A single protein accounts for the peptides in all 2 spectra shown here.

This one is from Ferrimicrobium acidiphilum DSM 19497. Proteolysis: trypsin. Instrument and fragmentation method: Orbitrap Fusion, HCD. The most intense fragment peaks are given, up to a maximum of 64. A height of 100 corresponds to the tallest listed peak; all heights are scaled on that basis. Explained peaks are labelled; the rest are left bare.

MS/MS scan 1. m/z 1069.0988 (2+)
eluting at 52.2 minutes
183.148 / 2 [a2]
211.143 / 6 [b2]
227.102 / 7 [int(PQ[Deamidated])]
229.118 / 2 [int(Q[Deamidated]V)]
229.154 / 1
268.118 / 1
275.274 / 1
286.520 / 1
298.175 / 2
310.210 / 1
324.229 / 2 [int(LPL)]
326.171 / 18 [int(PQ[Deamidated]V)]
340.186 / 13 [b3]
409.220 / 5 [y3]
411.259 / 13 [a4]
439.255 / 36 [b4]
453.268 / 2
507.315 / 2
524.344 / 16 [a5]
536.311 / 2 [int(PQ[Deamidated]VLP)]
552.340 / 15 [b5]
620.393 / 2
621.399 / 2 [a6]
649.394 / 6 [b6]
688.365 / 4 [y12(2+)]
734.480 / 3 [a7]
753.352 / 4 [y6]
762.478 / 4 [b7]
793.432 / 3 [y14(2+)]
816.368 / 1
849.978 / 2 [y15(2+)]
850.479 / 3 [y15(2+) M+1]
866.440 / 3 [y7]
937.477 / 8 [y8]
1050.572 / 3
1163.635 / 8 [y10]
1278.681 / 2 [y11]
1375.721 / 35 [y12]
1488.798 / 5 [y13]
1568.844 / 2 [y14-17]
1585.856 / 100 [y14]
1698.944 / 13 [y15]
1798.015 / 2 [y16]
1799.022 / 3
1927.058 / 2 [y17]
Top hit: LPQ[Deamidated]VLPLPDLIAIQTDSFR
Reliability: confident, 99%
Other possibilities: none found

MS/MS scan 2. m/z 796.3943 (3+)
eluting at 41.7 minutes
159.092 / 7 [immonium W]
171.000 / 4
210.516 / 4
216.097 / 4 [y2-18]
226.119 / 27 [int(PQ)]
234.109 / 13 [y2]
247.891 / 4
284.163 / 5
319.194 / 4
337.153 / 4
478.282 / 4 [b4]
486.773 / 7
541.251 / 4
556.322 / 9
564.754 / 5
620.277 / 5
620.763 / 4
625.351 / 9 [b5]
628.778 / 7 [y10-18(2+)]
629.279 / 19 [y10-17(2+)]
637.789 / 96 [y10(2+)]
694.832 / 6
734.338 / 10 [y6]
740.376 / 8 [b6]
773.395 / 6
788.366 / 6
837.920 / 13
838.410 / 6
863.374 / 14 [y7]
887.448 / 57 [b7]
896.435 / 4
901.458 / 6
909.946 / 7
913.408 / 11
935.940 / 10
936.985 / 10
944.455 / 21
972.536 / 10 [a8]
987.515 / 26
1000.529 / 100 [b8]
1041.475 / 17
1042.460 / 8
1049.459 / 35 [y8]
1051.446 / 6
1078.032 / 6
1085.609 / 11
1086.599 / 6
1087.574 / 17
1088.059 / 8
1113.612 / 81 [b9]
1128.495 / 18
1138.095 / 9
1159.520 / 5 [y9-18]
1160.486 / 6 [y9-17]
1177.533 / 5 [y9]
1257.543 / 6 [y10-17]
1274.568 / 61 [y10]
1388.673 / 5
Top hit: LVQHFDFLIPQWEKEDQSQ
Reliability: confident, 99%
Other possibilities: none found

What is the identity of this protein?
DNA-directed RNA polymerase subunit beta (rpoB, A0A0D8FWV3).

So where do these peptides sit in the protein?
LPQVLPLPDLIAIQTDSFR (16-34), LVQHFDFLIPQWEKEDQSQ (213-231).

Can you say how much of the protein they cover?
The coverage comes to 38 of 1183 residues, or 3%.